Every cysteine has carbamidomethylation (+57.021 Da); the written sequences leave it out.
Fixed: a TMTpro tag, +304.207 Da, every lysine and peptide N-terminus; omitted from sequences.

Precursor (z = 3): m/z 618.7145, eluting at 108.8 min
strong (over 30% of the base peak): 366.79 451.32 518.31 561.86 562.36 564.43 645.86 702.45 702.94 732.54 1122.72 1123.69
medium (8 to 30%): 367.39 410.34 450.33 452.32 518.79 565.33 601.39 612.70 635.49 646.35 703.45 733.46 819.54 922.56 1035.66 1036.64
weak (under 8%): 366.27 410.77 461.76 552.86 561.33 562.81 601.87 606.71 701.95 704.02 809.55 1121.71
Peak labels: 451.32 = y1 | 564.43 = y2 | 635.49 = y3 | 732.54 = y4 | 366.79 = y4 2+ | 819.54 = y5 | 410.34 = y5 2+ | 809.55 = b4 | 922.56 = b5 | 461.76 = b5 2+ | 1035.66 = b6 | 518.31 = b6 2+ | 1122.72 = b7 | 561.86 = b7 2+ | 645.86 = b9 2+ | 702.45 = b10 2+ | 552.86 = b7-H2O 2+ | 601.39 = b8-H2O 2+ | 612.70 = prec-H2O 3+ | 452.32 = y1 M+1 | 565.33 = y2 M+1 | 733.46 = y4 M+1 | 1036.64 = b6 M+1 | 1123.69 = b7 M+1
ID: LEFDLLSPAIK (near certain)
Molecular formula: C75[13C]14H146N14[15N]4O23; Share of listed intensity explained: 79%; Backbone bonds with an ion: 7 of 10

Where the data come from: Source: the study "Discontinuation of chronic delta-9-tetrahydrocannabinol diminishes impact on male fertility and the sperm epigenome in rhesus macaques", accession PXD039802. Sampled organism(s): Macaca mulatta. Seminal fluid proteins digested on S-Trap micro with trypsin, labelled with TMTpro 18-plex in two plexes with pooled references; 2D reversed-phase fractionation (20 fractions), 140-min LC, Orbitrap Fusion SPS-MS3. Experimental condition: run type: fraction series; material: seminal fluid; mixed conditions: pre-THC, moderate THC, heavy THC and post-discontinuation samples plus pooled reference. Proteins were cut into peptides with trypsin. Instrument of acquisition: Orbitrap Fusion. Fragment m/z values are accurate only to about 0.5.